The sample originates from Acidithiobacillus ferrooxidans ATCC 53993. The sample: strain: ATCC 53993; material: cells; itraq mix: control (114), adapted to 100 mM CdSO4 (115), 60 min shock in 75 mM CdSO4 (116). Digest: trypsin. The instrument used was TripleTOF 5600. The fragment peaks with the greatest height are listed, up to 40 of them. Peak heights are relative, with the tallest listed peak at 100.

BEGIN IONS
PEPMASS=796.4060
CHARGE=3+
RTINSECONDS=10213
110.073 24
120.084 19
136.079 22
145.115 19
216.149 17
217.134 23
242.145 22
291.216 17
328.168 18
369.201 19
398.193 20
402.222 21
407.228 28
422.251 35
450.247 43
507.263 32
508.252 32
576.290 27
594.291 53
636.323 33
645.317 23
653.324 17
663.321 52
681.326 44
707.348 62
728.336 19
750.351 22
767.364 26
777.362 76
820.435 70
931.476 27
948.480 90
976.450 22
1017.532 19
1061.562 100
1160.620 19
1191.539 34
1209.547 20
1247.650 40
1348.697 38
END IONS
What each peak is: 508.252 is y4, 636.323 is y5, 707.348 is y6, 820.435 is y7, 948.480 is y8, 1061.562 is y9, 1160.620 is y10, 1247.650 is y11, 1348.697 is y12, 216.149 is b1, 450.247 is b3, 507.263 is b4, 594.291 is b5, 681.326 is b6, 931.476 is y8-NH3, 576.290 is b5-H2O, 663.321 is b6-H2O, 777.362 is b7-H2O, 1209.547 is b11-H2O, 422.251 is a3
First choice: [iTRAQ4plex]-AAYGSSNPFTSVIQLAQTTMR
How sure: 0.99
Chemical formula: C101[13C]3H167N28[15N]O33S; Cleavages seen: 14 of 20; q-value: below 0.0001; From protein: SPFH/Band 7/PHB domain protein (DN052_10485, A0A2W1K322); Location: 99-119; Observed mass: 2386.196 Da